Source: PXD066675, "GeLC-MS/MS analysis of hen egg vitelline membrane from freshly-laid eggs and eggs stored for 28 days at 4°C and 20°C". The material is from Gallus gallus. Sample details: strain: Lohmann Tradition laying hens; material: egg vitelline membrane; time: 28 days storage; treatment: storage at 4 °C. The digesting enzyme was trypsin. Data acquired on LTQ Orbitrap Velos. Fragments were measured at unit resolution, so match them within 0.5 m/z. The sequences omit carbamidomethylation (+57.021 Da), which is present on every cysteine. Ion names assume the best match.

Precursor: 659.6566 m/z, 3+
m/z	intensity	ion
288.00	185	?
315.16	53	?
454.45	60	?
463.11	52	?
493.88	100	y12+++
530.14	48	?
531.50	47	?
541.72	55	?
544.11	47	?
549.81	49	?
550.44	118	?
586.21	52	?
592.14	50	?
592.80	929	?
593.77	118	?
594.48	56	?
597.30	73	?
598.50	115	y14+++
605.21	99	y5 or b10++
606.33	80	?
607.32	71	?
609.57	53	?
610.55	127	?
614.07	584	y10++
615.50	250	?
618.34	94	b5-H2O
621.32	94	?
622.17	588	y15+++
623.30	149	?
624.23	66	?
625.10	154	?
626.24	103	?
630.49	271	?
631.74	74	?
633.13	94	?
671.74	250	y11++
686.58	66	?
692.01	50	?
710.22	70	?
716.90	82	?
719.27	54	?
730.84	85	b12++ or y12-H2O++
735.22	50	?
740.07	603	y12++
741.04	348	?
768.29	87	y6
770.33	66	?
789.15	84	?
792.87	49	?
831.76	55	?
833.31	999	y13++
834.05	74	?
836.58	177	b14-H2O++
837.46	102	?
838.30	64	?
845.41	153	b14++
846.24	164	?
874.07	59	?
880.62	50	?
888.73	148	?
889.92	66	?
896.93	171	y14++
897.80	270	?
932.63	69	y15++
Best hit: IAQWHDQSSRYSTELR, probability 0.99
Formula: C85H129N27O28; Intensity explained: 43%; Taxon: Gallus gallus; Residues whose order the peaks leave open: Q7-R10, Y11-E14, L15-R16